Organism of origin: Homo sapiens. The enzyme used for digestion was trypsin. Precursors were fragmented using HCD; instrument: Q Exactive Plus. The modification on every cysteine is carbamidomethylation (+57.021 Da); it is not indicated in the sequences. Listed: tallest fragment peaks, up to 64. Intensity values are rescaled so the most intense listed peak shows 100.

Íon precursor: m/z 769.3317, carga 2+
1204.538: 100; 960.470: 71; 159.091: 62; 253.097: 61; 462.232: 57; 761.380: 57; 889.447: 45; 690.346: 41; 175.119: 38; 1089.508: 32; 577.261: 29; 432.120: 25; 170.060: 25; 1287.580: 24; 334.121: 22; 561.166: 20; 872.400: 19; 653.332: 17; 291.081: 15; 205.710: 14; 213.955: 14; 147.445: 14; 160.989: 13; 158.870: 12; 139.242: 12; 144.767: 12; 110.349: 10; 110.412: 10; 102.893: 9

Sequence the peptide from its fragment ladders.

The neutral mass is 1536.649 Da for the 2+ precursor at m/z 769.3317.

y series from the C-terminal end, starting value H2O + H+ (19.018):
y1 175.119: +156.101 = R
y? 462.232: +287.113 = a gap that could be T + W
y? 577.261: +115.029 = D
y? 690.346: +113.085 = L/I
y? 761.380: +71.034 = A
y? 889.447: +128.067 = Q
y? 960.470: +71.023 = A
y? 1089.508: +129.038 = E
y? 1204.538: +115.030 = D
MH+ minus the last y ion: 333.12 = a gap that could be M(+15.99) + W

What the steps support is [333.12]DEAQALD[287.113]R; they leave the rest open. Any L could be I.

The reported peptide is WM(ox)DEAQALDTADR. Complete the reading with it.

WM(ox) weighs 333.115, for the gap of 333.12.
TAD weighs 287.112, for the gap of 287.113.
Calculated mass 1536.651 Da; observed 1536.649 Da.

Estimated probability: 0.99
Peaks accounted for:
* 159.091 = imm W
* 175.119 = y1
* 334.121 = b2
* 462.232 = y4
* 577.261 = y5
* 690.346 = y6
* 761.380 = y7
* 872.400 = y8-NH3
* 889.447 = y8
* 960.470 = y9
* 1089.508 = y10
* 1204.538 = y11
* 1287.580 = y12-CH4SO